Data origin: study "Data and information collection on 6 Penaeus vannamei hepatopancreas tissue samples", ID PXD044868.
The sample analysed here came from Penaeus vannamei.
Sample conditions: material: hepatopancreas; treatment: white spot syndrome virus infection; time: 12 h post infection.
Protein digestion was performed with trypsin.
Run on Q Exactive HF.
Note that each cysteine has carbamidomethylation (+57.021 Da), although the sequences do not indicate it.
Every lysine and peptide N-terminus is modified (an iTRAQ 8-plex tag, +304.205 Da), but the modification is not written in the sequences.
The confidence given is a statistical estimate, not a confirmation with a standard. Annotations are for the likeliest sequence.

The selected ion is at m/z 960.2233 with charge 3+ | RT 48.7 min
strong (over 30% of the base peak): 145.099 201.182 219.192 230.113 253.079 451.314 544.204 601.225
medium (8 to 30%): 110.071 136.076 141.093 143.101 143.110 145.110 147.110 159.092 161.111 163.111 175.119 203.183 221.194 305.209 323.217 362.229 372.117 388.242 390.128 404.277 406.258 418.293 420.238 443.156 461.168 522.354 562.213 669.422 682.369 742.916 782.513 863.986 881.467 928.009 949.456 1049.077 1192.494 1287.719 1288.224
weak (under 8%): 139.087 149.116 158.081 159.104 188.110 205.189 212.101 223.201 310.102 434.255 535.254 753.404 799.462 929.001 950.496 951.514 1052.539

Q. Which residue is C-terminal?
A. K (lysine).

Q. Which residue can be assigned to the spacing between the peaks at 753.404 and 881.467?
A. Taking the difference yields 128.063, in agreement with glutamine (Q), residue mass 128.059.

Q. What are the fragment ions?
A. y1 (451.314); y2 (522.354); y3 (669.422); y4 (782.513); b1 (406.258); b3 (682.369); b4 (753.404); b5 (881.467); b7 (1052.539); b8^2 (742.916); b9^2 (799.462); b10^2 (863.986); b11^2 (928.009); b13^2 (1049.077)

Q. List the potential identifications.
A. TFEAQGNKIEQLEIFAK (prob. 0.99)